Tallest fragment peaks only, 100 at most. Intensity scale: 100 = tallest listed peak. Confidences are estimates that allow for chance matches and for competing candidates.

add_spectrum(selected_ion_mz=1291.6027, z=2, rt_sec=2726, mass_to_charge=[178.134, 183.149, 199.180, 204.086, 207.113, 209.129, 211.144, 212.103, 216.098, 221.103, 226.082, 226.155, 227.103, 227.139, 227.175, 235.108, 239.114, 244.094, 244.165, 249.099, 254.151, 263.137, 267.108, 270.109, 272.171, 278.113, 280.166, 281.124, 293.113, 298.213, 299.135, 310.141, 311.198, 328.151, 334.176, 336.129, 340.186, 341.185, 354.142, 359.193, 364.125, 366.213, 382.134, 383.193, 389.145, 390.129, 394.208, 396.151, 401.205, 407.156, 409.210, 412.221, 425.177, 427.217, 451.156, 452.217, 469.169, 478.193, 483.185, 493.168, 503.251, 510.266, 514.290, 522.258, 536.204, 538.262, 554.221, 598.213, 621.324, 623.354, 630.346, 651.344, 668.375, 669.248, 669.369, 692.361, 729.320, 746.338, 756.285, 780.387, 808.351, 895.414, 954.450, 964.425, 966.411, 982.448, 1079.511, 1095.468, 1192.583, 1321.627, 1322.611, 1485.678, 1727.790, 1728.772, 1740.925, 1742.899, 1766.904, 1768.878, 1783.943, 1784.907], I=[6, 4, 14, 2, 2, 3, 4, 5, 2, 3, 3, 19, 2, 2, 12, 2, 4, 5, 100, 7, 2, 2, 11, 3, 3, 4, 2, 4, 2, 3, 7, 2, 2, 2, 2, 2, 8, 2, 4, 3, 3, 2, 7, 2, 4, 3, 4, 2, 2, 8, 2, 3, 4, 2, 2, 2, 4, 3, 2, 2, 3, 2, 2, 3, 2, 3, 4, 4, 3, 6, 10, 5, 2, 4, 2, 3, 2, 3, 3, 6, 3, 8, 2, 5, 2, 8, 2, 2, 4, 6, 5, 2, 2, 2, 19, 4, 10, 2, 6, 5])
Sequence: IIASEHEDSPLEYNEYAVYDPK (very strong, 99%)
Modifications: none | Elemental formula: C116H168N26O41 | Measured neutral mass: 2581.191 Da | Residues the ladder does not order: S4-E5, Y13-E15, P21-K22
Peak identities:
| m/z | ion |
|---|---|
| 244.165 | y2 |
| 226.155 | y2-H2O |
| 199.180 | a2 |
| 227.175 | b2 |
| 895.414 | b8 |
| 982.448 | b9 |
| 340.186 | int(PLE) |
| 407.156 | int(EYN) |
| 382.134 | int(HED) |
| 780.387 | b7 |
| 623.354 | a6 |
| 1321.627 | b12 |
| 651.344 | b6 |
| 354.142 | int(SEH) |
| 469.169 | int(HEDS) |
| 1192.583 | b11 |
| 425.177 | int(ASEH) |
| 389.145 | int(EYN-H2O) |
| 503.251 | int(PLEY) |
| 359.193 | y3 |
| 364.125 | int(HED-H2O) |
| 478.193 | int(NEYA) |
| 298.213 | b3 |
| 522.258 | y4 |
| 746.338 | int(PLEYNE) |
| 621.324 | y5 |
| 692.361 | y6 |
| 336.129 | int(SEH-H2O) |
| 227.139 | y2-NH3 |
| 427.217 | int(SPLE) |
| 396.151 | int(EHE) |
| 401.205 | int(IASE) |
| 1727.790 | b15 |
| 1079.511 | b10 |
| 341.185 | y3-H2O |
| 1485.678 | y12-H2O |
| 954.450 | a9 |
| 514.290 | b5 |
| 334.176 | int(YAV) |
| 483.185 | int(SEHE) |

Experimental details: Digested with trypsin. The method of fragmentation was HCD.